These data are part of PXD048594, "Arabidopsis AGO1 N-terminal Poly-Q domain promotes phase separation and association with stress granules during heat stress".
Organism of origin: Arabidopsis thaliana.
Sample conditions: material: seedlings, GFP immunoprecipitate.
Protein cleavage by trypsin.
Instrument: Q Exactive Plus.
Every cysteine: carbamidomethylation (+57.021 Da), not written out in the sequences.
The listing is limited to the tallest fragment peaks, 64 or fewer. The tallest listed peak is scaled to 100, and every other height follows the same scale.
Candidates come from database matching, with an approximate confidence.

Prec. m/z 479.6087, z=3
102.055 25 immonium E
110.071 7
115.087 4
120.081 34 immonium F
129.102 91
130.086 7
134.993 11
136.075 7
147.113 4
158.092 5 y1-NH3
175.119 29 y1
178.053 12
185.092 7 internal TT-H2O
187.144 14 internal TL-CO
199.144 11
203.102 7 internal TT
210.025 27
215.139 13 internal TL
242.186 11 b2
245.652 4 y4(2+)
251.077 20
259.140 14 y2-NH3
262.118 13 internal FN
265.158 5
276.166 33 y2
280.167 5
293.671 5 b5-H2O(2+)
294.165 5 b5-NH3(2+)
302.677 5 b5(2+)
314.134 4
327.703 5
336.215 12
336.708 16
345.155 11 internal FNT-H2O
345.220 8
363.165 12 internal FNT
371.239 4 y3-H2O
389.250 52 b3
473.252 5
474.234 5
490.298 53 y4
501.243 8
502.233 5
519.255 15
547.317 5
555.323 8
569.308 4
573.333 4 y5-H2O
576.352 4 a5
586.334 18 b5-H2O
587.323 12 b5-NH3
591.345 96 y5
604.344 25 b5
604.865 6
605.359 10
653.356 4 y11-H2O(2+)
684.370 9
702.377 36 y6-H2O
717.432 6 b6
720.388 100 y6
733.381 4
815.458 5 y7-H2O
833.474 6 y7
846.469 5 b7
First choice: IKFNTLETTLTR 98%
Modifications: none
Formula: C64H109N17O20
Share of listed intensity explained: 67%
Backbone bonds with an ion: 8 of 11
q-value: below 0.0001
Precursor neutral mass: 1435.804 Da
Order taken from the database: I1-K2, N4-T5, T9-L10